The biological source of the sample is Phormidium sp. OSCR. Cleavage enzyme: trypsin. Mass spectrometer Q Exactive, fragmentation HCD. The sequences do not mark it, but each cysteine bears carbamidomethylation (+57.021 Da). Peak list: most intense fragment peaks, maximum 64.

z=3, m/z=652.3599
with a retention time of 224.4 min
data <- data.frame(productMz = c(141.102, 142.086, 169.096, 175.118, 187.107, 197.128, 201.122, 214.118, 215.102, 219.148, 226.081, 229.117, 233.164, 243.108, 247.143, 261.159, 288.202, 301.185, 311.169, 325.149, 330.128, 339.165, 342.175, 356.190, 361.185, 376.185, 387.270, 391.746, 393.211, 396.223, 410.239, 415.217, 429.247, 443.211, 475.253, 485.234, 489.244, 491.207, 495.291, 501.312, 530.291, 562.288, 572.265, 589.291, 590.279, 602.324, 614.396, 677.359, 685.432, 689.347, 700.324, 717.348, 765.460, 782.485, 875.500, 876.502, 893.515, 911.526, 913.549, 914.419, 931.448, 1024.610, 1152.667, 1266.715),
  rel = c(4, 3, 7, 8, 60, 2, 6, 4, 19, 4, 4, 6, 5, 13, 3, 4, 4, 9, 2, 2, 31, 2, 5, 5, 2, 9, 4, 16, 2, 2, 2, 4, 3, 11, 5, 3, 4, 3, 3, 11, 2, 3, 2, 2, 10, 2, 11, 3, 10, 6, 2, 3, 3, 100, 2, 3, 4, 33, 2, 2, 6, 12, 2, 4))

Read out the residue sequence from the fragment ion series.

The precursor at m/z 652.3599 with charge 3+ has a neutral mass of 1954.058 Da.

y ladder, read from the C-terminal end, beginning with water plus a proton (19.018):
y1 175.118: +156.100 = R
y2 288.202: +113.084 = L/I
y3 387.270: +99.068 = V
y4 501.312: +114.042 = N
y5 614.396: +113.084 = L/I
y6 685.432: +71.036 = A
y7 782.485: +97.053 = P
y8 911.526: +129.041 = E
y9 1024.610: +113.084 = L/I
y10 1152.667: +128.057 = Q
y11 1266.715: +114.048 = N
From the end of the y ladder to the whole peptide (MH+): 688.35 = a gap (residues unknown)

In the b series, reading runs from the N-terminus and begins at a proton (1.007):
b2 215.102: +214.095 = a gap that could be D + V
b3 330.128: +115.026 = D
b4 443.211: +113.083 = L/I
b5 590.279: +147.068 = F
b6 689.347: +99.068 = V
b8 931.448: +242.101 = a gap that could be N + Q

Combined: <gap 214.095>DLFVNQLEPALNVLR. These steps give only the mass of each gap. L stands for leucine or isoleucine, which have the same mass.

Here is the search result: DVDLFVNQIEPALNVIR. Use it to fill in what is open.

DV accounts for the 214.095 gap (calc. 214.095).
Whole peptide: calculated 1954.052 Da, measured 1954.058.

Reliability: almost certain
Interpreted peaks: 141.102 = internal PA-CO, 169.096 = internal PA, 175.118 = y1, 187.107 = a2, 201.122 = internal DL-CO, 214.118 = internal VN, 215.102 = b2, 219.148 = internal FV-CO, 229.117 = internal DL, 233.164 = internal LF-CO, 243.108 = internal NQ, 247.143 = internal FV, 261.159 = internal LF, 288.202 = y2, 330.128 = b3, 342.175 = internal VNQ, 356.190 = internal NQI, 361.185 = internal FVN, 376.185 = internal DLF, 387.270 = y3, 391.746 = y7²⁺, 396.223 = internal PALN, 415.217 = a4, 443.211 = b4, 475.253 = internal VDLF, 485.234 = internal NQIE, 489.244 = internal FVNQ, 495.291 = internal PALNV, 501.312 = y4, 562.288 = a5, 572.265 = b5-H2O, 590.279 = b5, 614.396 = y5, 685.432 = y6, 689.347 = b6, 765.460 = y7-NH3, 782.485 = y7, 893.515 = y8-H2O, 911.526 = y8, 914.419 = b8-NH3, 931.448 = b8, 1024.610 = y9, 1152.667 = y10, 1266.715 = y11